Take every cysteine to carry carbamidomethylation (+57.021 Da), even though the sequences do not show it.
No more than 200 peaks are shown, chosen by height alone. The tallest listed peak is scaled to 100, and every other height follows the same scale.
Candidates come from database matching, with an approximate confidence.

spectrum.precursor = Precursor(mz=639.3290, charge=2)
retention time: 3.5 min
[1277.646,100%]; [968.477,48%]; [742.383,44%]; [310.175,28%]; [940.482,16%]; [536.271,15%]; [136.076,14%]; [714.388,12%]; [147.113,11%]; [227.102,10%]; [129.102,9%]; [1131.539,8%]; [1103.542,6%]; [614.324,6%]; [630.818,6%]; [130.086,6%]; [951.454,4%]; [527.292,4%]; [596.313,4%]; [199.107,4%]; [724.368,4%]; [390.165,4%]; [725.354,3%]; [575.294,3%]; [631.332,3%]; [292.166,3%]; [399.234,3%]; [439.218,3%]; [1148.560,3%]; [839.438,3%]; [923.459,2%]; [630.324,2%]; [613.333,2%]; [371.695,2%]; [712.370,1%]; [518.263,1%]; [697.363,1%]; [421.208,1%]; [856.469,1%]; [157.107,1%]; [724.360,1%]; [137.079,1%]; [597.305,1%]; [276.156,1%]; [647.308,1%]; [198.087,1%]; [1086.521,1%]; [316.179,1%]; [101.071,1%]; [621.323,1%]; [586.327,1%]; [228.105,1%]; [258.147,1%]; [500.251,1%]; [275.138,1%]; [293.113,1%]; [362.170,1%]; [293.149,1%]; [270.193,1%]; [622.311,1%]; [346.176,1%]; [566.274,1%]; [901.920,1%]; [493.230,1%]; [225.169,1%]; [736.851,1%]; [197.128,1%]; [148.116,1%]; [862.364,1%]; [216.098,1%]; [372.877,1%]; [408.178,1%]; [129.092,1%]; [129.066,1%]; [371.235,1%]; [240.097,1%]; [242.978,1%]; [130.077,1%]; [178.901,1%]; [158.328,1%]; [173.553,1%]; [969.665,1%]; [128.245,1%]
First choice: RLEQSQPEYK 0.99
Chemical formula: C55H88N16O19 | Calculated monoisotopic mass: 1276.6412 Da | Error: +1.8 ppm | Share of listed intensity explained: 91% | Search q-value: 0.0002 | Residues whose order the peaks leave open: R1-L2
Fragment annotation: 1277.646: precursor | 968.477: b8 | 742.383: b6 | 310.175: y2 | 940.482: a8 | 536.271: y4 | 136.076: imm(Y) | 714.388: a6 | 147.113: y1 | 227.102: internal PE | 129.102: y1-H2O | 1131.539: b9 | 1103.542: y9-H2O | 614.324: b5 | 630.818: precursor-NH3^2+ | 130.086: y1-NH3 | 951.454: b8-NH3 | 527.292: b4 | 596.313: b5-H2O | 199.107: internal PE-CO | 724.368: b6-H2O | 390.165: internal PEY | 725.354: b6-NH3 | 292.166: y2-H2O | 399.234: b3 | 439.218: y3 | 839.438: b7 | 630.324: precursor-H2O^2+ | 371.695: b6^2+ | 518.263: y4-H2O | 421.208: y3-H2O | 137.079: imm(Y) M+1 | 647.308: y5-NH3 | 198.087: internal QS-H2O | 101.071: imm(Q) | 586.327: a5 | 228.105: internal PE M+1 | 293.113: internal EY | 293.149: y2-NH3 | 270.193: b2 | 566.274: b9^2+ | 148.116: y1 M+1 | 216.098: internal QS | 371.235: a3

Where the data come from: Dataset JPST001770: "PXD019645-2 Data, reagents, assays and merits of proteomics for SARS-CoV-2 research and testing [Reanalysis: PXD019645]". Proteins were proteolysed with trypsin. Which instrument? Orbitrap Fusion Lumos.